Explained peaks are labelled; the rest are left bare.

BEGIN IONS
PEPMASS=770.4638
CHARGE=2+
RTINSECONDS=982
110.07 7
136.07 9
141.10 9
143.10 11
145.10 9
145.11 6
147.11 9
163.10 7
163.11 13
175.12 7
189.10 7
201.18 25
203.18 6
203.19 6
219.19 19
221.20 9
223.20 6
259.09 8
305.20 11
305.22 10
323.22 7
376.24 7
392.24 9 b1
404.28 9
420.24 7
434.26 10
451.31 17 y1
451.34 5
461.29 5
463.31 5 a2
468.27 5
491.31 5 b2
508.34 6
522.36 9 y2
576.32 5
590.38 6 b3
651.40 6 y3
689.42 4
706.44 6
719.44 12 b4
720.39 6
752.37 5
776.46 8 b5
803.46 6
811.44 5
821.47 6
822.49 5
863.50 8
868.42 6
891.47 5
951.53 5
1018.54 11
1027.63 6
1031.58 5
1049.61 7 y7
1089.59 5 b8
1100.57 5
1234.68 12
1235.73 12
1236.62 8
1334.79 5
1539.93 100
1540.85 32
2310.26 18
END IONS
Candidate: [+304.2054]-SVVEGLEAK[+304.2054], probability 90%
Modified residues: an iTRAQ 8-plex tag on the N-terminus and an iTRAQ 8-plex tag on K9 | Chemical formula: C54[13C]14H118N16[15N]2O21 | Bond coverage: 8 of 8 | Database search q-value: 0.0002 | Observed mass: 1538.913 Da | Order taken from the database: none

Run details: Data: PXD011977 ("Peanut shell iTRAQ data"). Species sampled: Arachis hypogaea. The protein sample was treated with trypsin for digestion. The instrument used was TripleTOF 5600.